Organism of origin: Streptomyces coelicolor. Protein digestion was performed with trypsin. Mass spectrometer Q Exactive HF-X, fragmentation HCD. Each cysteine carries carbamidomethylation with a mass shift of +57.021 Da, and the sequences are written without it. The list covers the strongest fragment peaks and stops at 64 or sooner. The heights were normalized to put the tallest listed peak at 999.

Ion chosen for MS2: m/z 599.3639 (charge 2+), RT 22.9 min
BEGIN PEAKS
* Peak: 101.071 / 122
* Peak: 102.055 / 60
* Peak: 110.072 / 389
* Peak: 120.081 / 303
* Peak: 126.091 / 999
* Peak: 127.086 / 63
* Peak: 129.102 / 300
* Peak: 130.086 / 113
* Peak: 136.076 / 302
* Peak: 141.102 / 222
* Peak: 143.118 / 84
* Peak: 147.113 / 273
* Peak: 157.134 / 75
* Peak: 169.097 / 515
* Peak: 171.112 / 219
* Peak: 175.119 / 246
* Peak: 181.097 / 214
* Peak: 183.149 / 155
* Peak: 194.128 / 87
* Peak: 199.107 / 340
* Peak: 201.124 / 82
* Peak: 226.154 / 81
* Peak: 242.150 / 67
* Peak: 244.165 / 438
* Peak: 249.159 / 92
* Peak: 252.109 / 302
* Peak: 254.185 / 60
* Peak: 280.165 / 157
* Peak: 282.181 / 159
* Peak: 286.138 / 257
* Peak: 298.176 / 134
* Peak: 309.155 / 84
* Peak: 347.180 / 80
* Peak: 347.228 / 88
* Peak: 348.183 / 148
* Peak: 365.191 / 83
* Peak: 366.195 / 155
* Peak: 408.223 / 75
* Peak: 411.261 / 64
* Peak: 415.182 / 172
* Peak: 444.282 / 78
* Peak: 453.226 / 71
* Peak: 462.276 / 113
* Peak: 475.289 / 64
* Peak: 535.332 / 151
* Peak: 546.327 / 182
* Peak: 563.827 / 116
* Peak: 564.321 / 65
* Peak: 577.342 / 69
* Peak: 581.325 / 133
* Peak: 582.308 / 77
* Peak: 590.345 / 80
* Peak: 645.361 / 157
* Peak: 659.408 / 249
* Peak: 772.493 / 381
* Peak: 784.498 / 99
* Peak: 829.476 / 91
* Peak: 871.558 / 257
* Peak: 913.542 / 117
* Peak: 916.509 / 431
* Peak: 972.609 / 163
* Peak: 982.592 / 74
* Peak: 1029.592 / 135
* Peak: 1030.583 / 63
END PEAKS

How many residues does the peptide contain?
Peptide length = 12 residues.

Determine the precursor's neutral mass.
Neutral mass = 2 × (m/z − 1.00728) = 1196.713 Da.

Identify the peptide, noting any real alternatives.
GAPTVILAQTVK
How sure: almost certain

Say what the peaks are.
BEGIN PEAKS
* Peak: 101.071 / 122 [a2]
* Peak: 102.055 / 60 [n/a]
* Peak: 110.072 / 389 [n/a]
* Peak: 120.081 / 303 [n/a]
* Peak: 126.091 / 999 [n/a]
* Peak: 127.086 / 63 [n/a]
* Peak: 129.102 / 300 [y1-H2O]
* Peak: 130.086 / 113 [y1-NH3]
* Peak: 136.076 / 302 [n/a]
* Peak: 141.102 / 222 [n/a]
* Peak: 143.118 / 84 [n/a]
* Peak: 147.113 / 273 [y1]
* Peak: 157.134 / 75 [n/a]
* Peak: 169.097 / 515 [n/a]
* Peak: 171.112 / 219 [n/a]
* Peak: 175.119 / 246 [n/a]
* Peak: 181.097 / 214 [n/a]
* Peak: 183.149 / 155 [n/a]
* Peak: 194.128 / 87 [n/a]
* Peak: 199.107 / 340 [n/a]
* Peak: 201.124 / 82 [n/a]
* Peak: 226.154 / 81 [n/a]
* Peak: 242.150 / 67 [n/a]
* Peak: 244.165 / 438 [n/a]
* Peak: 249.159 / 92 [n/a]
* Peak: 252.109 / 302 [n/a]
* Peak: 254.185 / 60 [n/a]
* Peak: 280.165 / 157 [n/a]
* Peak: 282.181 / 159 [n/a]
* Peak: 286.138 / 257 [n/a]
* Peak: 298.176 / 134 [n/a]
* Peak: 309.155 / 84 [b4-H2O]
* Peak: 347.180 / 80 [n/a]
* Peak: 347.228 / 88 [y3]
* Peak: 348.183 / 148 [n/a]
* Peak: 365.191 / 83 [n/a]
* Peak: 366.195 / 155 [n/a]
* Peak: 408.223 / 75 [b5-H2O]
* Peak: 411.261 / 64 [n/a]
* Peak: 415.182 / 172 [n/a]
* Peak: 444.282 / 78 [n/a]
* Peak: 453.226 / 71 [n/a]
* Peak: 462.276 / 113 [n/a]
* Peak: 475.289 / 64 [y4]
* Peak: 535.332 / 151 [y10++]
* Peak: 546.327 / 182 [y5]
* Peak: 563.827 / 116 [n/a]
* Peak: 564.321 / 65 [n/a]
* Peak: 577.342 / 69 [n/a]
* Peak: 581.325 / 133 [n/a]
* Peak: 582.308 / 77 [n/a]
* Peak: 590.345 / 80 [n/a]
* Peak: 645.361 / 157 [n/a]
* Peak: 659.408 / 249 [y6]
* Peak: 772.493 / 381 [y7]
* Peak: 784.498 / 99 [n/a]
* Peak: 829.476 / 91 [n/a]
* Peak: 871.558 / 257 [y8]
* Peak: 913.542 / 117 [n/a]
* Peak: 916.509 / 431 [n/a]
* Peak: 972.609 / 163 [y9]
* Peak: 982.592 / 74 [n/a]
* Peak: 1029.592 / 135 [n/a]
* Peak: 1030.583 / 63 [n/a]
END PEAKS

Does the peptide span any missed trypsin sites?
None present.

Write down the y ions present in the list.
y1, y3, y4, y5, y6, y7, y8, y9 and y10.

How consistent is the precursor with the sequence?
The theoretical value, m/z 599.3637, yields a relative error of +0.3 ppm.